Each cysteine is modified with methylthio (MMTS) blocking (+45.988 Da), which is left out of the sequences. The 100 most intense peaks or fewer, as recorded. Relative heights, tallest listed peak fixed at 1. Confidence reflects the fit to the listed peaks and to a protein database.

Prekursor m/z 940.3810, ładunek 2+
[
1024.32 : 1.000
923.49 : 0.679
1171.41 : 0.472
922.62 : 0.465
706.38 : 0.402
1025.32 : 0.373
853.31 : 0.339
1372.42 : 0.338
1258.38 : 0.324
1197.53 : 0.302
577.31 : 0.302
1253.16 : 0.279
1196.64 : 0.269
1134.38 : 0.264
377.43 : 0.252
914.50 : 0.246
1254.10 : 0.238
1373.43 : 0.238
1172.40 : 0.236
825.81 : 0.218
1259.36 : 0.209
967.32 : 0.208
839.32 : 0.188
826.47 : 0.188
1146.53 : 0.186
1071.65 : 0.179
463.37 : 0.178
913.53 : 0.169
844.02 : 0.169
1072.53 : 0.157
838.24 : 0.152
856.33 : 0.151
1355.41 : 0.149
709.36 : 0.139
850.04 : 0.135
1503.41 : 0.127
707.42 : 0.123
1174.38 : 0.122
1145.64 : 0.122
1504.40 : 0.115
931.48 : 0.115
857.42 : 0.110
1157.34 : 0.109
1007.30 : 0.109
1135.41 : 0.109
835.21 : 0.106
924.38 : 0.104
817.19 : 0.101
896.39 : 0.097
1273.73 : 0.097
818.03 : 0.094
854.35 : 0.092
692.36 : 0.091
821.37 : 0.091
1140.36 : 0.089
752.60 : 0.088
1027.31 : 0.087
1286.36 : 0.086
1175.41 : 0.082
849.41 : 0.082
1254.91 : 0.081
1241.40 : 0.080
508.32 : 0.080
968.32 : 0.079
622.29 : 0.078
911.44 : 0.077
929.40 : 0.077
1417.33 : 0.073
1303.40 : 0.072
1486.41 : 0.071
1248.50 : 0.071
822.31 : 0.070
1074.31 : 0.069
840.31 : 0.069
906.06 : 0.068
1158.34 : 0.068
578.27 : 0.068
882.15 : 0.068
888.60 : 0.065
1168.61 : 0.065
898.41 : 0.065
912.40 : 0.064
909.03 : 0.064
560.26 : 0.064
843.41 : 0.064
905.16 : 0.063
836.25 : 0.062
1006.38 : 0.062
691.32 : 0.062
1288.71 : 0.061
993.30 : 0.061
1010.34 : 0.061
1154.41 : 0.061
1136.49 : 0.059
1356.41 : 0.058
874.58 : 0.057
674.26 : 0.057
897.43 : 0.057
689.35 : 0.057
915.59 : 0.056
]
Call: NDFMNSFGNFENGSGSR - 90%
Mods: none
Calculated mass: 1878.7591 Da
Mass error: -6.2 ppm
Matched intensity: 52%
Backbone bonds with an ion: 11 of 16
Measured neutral mass: 1878.747 Da
Order not fixed by the main ion series: N1-D2, G13-R17
Interpreted peaks: 1024.32 y10 | 1171.41 y11 | 706.38 y7 | 1025.32 y10 isotope | 853.31 y8 | 1372.42 y13 | 1258.38 y12 | 577.31 y6 | 1373.43 y13 isotope | 1172.40 y11 isotope | 825.81 y15^2+ | 1259.36 y12 isotope | 967.32 y9 | 839.32 b7-NH3 | 463.37 y5 | 838.24 b7-H2O | 856.33 b7 | 1355.41 y13-NH3 | 709.36 b6 | 1503.41 y14 | 707.42 y7 isotope | 1174.38 b10 | 1504.40 y14 isotope | 931.48 p-H2O^2+ | 1157.34 b10-NH3 | 1007.30 y10-NH3 | 835.21 y8-H2O | 854.35 y8 isotope | 1027.31 b9 | 1286.36 b11-NH3 | 1175.41 b10 isotope | 1241.40 y12-NH3 | 968.32 y9 isotope | 622.29 b5 | 1417.33 b12 | 1303.40 b11 | 840.31 b7-NH3 isotope | 1158.34 b10-NH3 isotope | 578.27 y6 isotope | 560.26 y6-NH3 | 1006.38 y10-H2O | 691.32 b6-H2O | 1010.34 b9-NH3 | 1154.41 y11-NH3 | 1356.41 y13-NH3 isotope

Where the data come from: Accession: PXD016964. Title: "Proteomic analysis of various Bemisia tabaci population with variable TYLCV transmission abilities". The sample was taken from Bemisia tabaci. The sample: material: whole adult insects; medium: cotton seedlings. Proteins were cut into peptides with trypsin. Measurements were performed with LTQ Orbitrap Velos as the instrument. Fragment masses are of low resolution, good to about 0.5 m/z.